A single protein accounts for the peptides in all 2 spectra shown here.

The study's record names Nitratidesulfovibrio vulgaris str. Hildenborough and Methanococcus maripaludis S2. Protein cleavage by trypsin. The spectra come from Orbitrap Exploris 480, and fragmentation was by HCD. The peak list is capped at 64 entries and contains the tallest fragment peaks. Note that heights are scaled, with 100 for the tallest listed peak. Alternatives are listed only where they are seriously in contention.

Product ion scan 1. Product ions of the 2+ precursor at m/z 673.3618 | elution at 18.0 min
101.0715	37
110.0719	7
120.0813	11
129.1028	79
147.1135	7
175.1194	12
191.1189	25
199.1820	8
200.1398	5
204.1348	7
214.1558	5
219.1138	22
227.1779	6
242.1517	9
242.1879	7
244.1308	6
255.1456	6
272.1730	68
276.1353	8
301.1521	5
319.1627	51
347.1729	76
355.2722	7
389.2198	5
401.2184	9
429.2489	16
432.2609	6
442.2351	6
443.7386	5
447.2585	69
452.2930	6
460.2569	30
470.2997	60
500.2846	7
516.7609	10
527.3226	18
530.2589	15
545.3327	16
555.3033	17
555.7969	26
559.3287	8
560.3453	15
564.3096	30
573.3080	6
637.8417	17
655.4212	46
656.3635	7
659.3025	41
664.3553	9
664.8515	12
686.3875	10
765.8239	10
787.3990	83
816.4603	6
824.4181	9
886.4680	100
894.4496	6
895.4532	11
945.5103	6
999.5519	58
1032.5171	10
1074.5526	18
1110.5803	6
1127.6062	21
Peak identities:
175.1194	y1 +R
272.1730	y2 +P
401.2184	y3 +E
530.2589	y4 +E
659.3025	y5 +E
787.3990	y6 +K
886.4680	y7 +V
443.7386	y7^2+
999.5519	y8 +I
500.2846	y8^2+
1127.6062	y9 +Q
564.3096	y9^2+
637.8417	y10^2+ +F
219.1138	b2 +AF
347.1729	b3 +Q
460.2569	b4 +I
559.3287	b5 +V
816.4603	b7 +KE
945.5103	b8 +E
1074.5526	b9 +E
255.1456	y2-17
1110.5803	y9-17
555.3033	y9-18^2+
555.7969	y9-17^2+
191.1189	a2
432.2609	a4
664.3553	precursor-18^2+
664.8515	precursor-17^2+
214.1558	int(QI-28)
242.1517	int(QI)
276.1353	int(FQ)
389.2198	int(FQI)
470.2997	int(IVKE)
101.0715	immonium Q
120.0813	immonium F
Match: AFQIVKEEEPR
Posterior probability: 99%
Close rivals: -

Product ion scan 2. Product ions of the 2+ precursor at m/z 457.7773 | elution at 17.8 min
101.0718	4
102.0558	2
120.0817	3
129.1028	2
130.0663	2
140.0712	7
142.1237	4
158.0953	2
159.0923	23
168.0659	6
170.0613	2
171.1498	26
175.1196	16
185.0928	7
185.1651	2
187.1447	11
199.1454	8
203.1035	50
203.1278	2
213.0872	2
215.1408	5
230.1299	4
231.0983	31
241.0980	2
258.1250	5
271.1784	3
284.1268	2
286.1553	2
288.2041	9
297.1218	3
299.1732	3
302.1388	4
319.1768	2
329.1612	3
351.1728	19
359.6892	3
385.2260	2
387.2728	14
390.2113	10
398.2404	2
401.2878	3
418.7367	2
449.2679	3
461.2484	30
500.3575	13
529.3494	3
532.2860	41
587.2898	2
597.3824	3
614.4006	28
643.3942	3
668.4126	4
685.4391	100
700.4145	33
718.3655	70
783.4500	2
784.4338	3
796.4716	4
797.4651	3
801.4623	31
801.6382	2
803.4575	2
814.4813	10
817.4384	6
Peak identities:
175.1196	y1 +R
288.2041	y2 +L
401.2878	y3 +L
529.3494	y4 +Q
643.3942	y5 +N
700.4145	y6 +G
801.4623	y7 +T
215.1408	b2 +IT
158.0953	y1-17
271.1784	y2-17
783.4500	y7-18
784.4338	y7-17
187.1447	a2
449.2679	precursor-17^2+
101.0718	immonium Q
Match: ITGNQLLR
Posterior probability: 99%
Close rivals: -
Likely also present: VVWAAAGSR [z=2] - b2 199.1454, y3 319.1768, b3 385.2260, y4 390.2113, y5 461.2484, y6 532.2860, y7 718.3655, y8 817.4384

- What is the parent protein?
  Flagellar motor switch protein FliM (fliM, Q72DL9, Nitratidesulfovibrio vulgaris).

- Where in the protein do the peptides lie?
  ITGNQLLR (268-275), AFQIVKEEEPR (314-324).

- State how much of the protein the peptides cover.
  19 out of 326 residues (6%).